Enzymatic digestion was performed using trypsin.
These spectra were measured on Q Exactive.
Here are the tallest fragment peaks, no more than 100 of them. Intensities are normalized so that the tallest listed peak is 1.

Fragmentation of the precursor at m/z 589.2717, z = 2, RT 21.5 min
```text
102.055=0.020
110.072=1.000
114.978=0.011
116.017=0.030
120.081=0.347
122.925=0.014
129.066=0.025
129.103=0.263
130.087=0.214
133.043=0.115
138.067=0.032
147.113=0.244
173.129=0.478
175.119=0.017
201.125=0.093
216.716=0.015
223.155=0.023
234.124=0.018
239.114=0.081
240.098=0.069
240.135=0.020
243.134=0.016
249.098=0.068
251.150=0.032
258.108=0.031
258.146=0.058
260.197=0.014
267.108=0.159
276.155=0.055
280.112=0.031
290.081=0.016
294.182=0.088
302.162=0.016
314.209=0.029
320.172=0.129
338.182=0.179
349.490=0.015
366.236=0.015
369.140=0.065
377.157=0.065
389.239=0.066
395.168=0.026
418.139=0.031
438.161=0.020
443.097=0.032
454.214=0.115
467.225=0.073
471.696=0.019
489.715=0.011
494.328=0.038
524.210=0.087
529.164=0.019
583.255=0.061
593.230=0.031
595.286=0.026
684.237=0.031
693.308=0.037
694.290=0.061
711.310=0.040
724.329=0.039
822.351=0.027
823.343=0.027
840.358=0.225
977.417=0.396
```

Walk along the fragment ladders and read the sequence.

The precursor, m/z 589.2717 with charge state 2+, has neutral mass 1176.529 Da.

y series, read from the C-terminus, beginning at water plus a proton (19.018):
y1 147.113: +128.095 = K
y2 294.182: +147.069 = F
y3 454.214: +160.032 = C(+57.02)
y4 583.255: +129.041 = E
y5 711.310: +128.055 = Q
y6 840.358: +129.048 = E
y7 977.417: +137.059 = H
Beyond the last y ion, up to the whole peptide (MH+): 200.12 = tentatively L/I + S, or T + V, order unknown

The b series goes from the N-terminus, and its starting value is a proton (1.007):
b2 201.125: +200.118 = tentatively L/I + S, or T + V, order unknown
b3 338.182: +137.057 = H
b4 467.225: +129.043 = E
b5 595.286: +128.061 = Q
b6 724.329: +129.043 = E
From the last b ion to the whole peptide (MH+, less water): 435.20 = a gap, left open

Result: [gap 200.118]HEQEC[Carbamidomethyl]FK, incomplete where a mass is shown.

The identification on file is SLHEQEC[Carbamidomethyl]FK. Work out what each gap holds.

SL accounts for the 200.118 gap (calc. 200.116).
The whole peptide comes to 1176.523 Da, against 1176.529 measured.

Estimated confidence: 99%
What each peak is: 147.113 y1+, 294.182 y2+, 454.214 y3+, 583.255 y4+, 711.310 y5+, 840.358 y6+, 977.417 y7+, 201.125 b2+, 338.182 b3+, 467.225 b4+, 595.286 b5+, 724.329 b6+, 129.103 y1-H2O+, 130.087 y1-NH3+, 693.308 y5-H2O+, 694.290 y5-NH3+, 822.351 y6-H2O+, 320.172 b3-H2O+, 173.129 a2+, 223.155 internal LH-CO, 239.114 internal HE-CO, 240.098 internal EQ-H2O, 249.098 internal HE-H2O, 251.150 internal LH, 258.108 internal EQ, 267.108 internal HE, 290.081 internal EC[Carbamidomethyl], 377.157 internal HEQ-H2O, 395.168 internal HEQ, 418.139 internal QEC[Carbamidomethyl], 524.210 internal HEQE, 102.055 imm. E, 110.072 imm. H, 120.081 imm. F, 133.043 imm. C(cam)